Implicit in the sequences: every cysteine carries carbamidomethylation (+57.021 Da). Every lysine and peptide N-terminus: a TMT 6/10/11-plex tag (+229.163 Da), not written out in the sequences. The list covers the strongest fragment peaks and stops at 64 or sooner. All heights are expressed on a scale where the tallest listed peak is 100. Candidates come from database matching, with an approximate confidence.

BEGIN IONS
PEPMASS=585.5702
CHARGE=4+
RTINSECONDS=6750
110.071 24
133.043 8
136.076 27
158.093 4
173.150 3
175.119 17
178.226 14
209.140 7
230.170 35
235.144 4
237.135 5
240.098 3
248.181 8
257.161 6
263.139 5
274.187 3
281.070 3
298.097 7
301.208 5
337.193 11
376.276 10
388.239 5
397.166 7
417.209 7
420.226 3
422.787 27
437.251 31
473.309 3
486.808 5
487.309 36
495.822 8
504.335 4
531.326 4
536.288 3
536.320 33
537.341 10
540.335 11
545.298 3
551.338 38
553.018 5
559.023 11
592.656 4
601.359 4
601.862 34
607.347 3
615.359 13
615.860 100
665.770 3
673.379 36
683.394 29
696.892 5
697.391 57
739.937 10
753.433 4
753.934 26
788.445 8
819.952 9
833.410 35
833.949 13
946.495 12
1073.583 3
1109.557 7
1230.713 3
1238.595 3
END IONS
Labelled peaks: 110.071 is imm H, 133.043 is imm C(cam), 136.076 is imm Y, 158.093 is y1-17, 175.119 is y1, 209.140 is internal-HV-28, 230.170 is tag ion, 235.144 is internal-VY-28, 237.135 is internal-HV, 257.161 is y2-17, 263.139 is internal-VY, 274.187 is y2, 298.097 is internal-CH, 301.208 is b1, 337.193 is y5^2, 388.239 is b2, 397.166 is internal-CHV, 417.209 is y6^2, 420.226 is y3-17, 422.787 is b4^2, 437.251 is y3, 487.309 is b3, 536.320 is y4, 551.338 is b6^2, 607.347 is b7-17^2, 615.860 is b7^2, 673.379 is y5, 697.391 is b8^2, 753.934 is b9^2, 833.410 is y6, 833.949 is b10^2, 946.495 is y7, 1109.557 is y8, 1230.713 is b7, 1238.595 is y9
Proposed peptide: ASVKEQEYLCHVYVR, probability 0.99
Mods: only the fixed ones | Mass error: +0.3 ppm | Intensity explained: 74% | Source protein: Synaptobrevin homolog YKT6 (Ykt6, Q9CQW1) | Residues: 57-71 | Observed mass: 2338.252 Da

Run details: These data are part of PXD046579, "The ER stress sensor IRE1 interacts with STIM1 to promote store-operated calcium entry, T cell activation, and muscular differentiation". Sample from Mus musculus. Conditions of this sample: strain: mouse embryonic fibroblasts; material: cells; medium: 25 mM glucose medium; extract: Fe-NTA phosphopeptide enrichment; mixed genotypes: IRE1 knockout and IRE1 knockout with IRE1-HA re-expression. The peptides result from digestion with trypsin. Recorded with HCD fragmentation (instrument: Orbitrap Fusion Lumos).